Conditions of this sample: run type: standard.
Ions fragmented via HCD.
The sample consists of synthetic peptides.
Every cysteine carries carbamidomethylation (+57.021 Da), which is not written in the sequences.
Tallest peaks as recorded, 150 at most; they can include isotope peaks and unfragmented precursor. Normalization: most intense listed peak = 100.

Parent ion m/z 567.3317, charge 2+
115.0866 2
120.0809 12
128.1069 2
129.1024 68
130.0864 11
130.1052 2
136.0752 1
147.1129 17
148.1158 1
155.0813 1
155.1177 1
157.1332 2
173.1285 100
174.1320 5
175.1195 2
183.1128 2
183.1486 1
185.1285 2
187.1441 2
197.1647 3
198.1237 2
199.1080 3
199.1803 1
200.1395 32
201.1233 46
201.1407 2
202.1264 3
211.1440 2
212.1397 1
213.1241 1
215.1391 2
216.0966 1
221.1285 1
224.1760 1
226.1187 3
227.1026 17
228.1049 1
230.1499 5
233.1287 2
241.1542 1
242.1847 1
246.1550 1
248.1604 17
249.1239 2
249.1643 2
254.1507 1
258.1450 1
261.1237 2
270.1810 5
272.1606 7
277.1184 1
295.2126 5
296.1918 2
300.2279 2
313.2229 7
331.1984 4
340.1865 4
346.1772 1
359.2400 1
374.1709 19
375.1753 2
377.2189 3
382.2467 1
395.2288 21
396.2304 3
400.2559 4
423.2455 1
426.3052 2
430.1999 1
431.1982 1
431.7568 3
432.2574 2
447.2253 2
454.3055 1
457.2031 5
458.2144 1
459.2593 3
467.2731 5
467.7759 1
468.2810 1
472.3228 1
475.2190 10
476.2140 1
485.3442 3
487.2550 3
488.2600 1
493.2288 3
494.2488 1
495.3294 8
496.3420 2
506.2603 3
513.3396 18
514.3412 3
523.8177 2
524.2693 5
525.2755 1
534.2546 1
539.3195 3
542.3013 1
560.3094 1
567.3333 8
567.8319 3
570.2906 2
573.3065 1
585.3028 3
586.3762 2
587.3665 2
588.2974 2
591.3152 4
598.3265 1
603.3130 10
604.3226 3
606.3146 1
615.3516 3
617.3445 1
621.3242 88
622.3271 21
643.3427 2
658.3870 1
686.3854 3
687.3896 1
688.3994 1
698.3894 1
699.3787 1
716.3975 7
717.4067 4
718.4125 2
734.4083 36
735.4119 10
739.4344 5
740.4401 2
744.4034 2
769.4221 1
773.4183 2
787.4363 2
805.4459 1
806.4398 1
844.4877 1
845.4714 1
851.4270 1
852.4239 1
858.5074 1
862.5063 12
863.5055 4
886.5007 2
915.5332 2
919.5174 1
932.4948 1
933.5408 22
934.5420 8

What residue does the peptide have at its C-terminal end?
It is lysine (K).

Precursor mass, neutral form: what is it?
By the relation M = (m/z − 1.00728) × 2, M is 1132.649 Da.

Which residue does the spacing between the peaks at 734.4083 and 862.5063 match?
The gap is 128.0980, which matches lysine (K), residue mass 128.0950.

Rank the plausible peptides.
SLAKLPEFTK
Chance of being right: 0.99
Close rivals: -

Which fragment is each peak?
120.0809 -> immonium F | 129.1024 -> y1-H2O | 130.0864 -> y1-NH3 | 130.1052 -> y1-H2O 13C | 147.1129 -> y1 | 148.1158 -> y1 13C | 157.1332 -> int(LA-CO) | 173.1285 -> a2 | 174.1320 -> a2 13C | 183.1128 -> b2-H2O | 183.1486 -> int(LP-CO) | 185.1285 -> int(LA) | 199.1080 -> int(PE-CO) | 200.1395 -> int(AK) | 201.1233 -> b2 | 201.1407 -> int(AK) 13C | 202.1264 -> b2 13C | 211.1440 -> int(LP) | 221.1285 -> int(FT-CO) | 227.1026 -> int(PE) | 228.1049 -> int(PE) 13C | 230.1499 -> y2-H2O | 242.1847 -> int(KL) | 248.1604 -> y2 | 249.1239 -> int(FT) | 249.1643 -> y2 13C | 254.1507 -> b3-H2O | 272.1606 -> b3 | 277.1184 -> int(EF) | 313.2229 -> int(LAK) | 340.1865 -> int(LPE) | 374.1709 -> int(PEF) | 375.1753 -> int(PEF) 13C | 377.2189 -> y3-H2O | 382.2467 -> b4-H2O | 395.2288 -> y3 | 396.2304 -> y3 13C | 400.2559 -> b4 | 423.2455 -> y7-NH3^2 | 426.3052 -> int(LAKL) | 431.7568 -> y7^2 | 432.2574 -> y7^2 13C | 467.2731 -> y8^2 | 467.7759 -> y8^2 13C | 468.2810 -> int(KLPE) | 475.2190 -> int(PEFT) | 485.3442 -> a5 | 487.2550 -> int(LPEF) | 488.2600 -> int(LPEF) 13C | 495.3294 -> b5-H2O | 506.2603 -> y4-H2O | 513.3396 -> b5 | 514.3412 -> b5 13C | 523.8177 -> y9^2 | 524.2693 -> y4 | 525.2755 -> y4 13C | 567.3333 -> precursor^2 | 567.8319 -> precursor^2 13C | 603.3130 -> y5-H2O | 621.3242 -> y5 | 622.3271 -> y5 13C | 716.3975 -> y6-H2O | 717.4067 -> y6-H2O 13C | 718.4125 -> y6-H2O 13C2 | 734.4083 -> y6 | 735.4119 -> y6 13C | 739.4344 -> b7 | 740.4401 -> b7 13C | 844.4877 -> y7-H2O | 845.4714 -> y7-NH3 | 858.5074 -> a8 | 862.5063 -> y7 | 863.5055 -> y7 13C | 886.5007 -> b8 | 915.5332 -> y8-H2O | 933.5408 -> y8 | 934.5420 -> y8 13C

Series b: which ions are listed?
b2, b3, b4, b5, b7 and b8.

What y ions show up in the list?
y1, y2, y3, y4, y5, y6, y7, y8 and y9.

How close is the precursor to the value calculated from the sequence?
Theoretical m/z = 567.3319, thus error = -0.3 ppm.